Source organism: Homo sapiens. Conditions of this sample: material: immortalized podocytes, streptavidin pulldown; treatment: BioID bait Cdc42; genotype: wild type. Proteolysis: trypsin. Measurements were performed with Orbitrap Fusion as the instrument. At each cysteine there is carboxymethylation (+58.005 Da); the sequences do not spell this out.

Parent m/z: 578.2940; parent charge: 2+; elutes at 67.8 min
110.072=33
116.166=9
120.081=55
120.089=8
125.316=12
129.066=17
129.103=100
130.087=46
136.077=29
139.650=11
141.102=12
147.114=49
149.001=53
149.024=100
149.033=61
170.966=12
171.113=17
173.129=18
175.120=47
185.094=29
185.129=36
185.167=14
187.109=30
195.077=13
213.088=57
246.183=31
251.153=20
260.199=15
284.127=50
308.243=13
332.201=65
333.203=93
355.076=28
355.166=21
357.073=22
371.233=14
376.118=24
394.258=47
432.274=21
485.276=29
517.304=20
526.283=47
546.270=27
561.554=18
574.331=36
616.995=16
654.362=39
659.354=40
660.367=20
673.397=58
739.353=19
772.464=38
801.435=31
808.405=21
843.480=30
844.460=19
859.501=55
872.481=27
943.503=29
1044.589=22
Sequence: [+27.9949]-SPAAFHEQIK
Estimated confidence: high, 85%
Elemental formula: C52H78N14O16 | Monoisotopic mass: 1154.5720 Da | Error: +1.2 ppm | Intensity explained: 32% | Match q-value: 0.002 | Source protein: Myocardin-related transcription factor B (MRTFB, Q9ULH7) | Residues: 66-75 | Organism: Homo sapiens | Precursor neutral mass: 1154.573 Da | Order taken from the database: S1-P2, E7-Q8
Fragment assignments: 110.072 immonium H, 120.081 immonium F, 129.103 y1-H2O, 130.087 y1-NH3, 147.114 y1, 185.094 a2, 195.077 b2-H2O, 213.088 b2, 260.199 y2, 284.127 b3, 355.166 b4, 371.233 y3-NH3, 517.304 y4, 654.362 y5, 801.435 y6, 872.481 y7, 943.503 y8